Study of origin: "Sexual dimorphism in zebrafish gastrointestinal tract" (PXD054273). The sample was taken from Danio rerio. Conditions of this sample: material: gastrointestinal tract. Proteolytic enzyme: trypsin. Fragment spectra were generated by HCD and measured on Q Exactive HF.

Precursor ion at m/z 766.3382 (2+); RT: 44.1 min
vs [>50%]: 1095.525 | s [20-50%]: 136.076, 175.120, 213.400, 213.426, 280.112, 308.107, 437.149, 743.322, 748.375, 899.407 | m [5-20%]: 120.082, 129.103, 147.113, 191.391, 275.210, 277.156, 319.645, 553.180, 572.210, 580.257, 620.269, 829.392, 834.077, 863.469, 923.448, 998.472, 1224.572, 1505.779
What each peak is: [(175.120, "y1 +R"), (580.257, "y5"), (743.322, "y6 +Y"), (899.407, "y8 +GV"), (998.472, "y9 +V"), (1095.525, "y10 +P"), (1224.572, "y11 +E"), (308.107, "b2 +C[Carbamidomethyl]F"), (437.149, "b3 +E"), (280.112, "a2"), (120.082, "F immonium"), (136.076, "Y immonium")]
Putative peptide: C[Carbamidomethyl]FEPVGVYSASC[Carbamidomethyl]R
How sure: firm
Modified residues: carbamidomethylation on C1 and carbamidomethylation on C12 | Monoisotopic mass: 1530.6595 Da | Intensity explained: 59% | Backbone bonds with an ion: 7 of 12 | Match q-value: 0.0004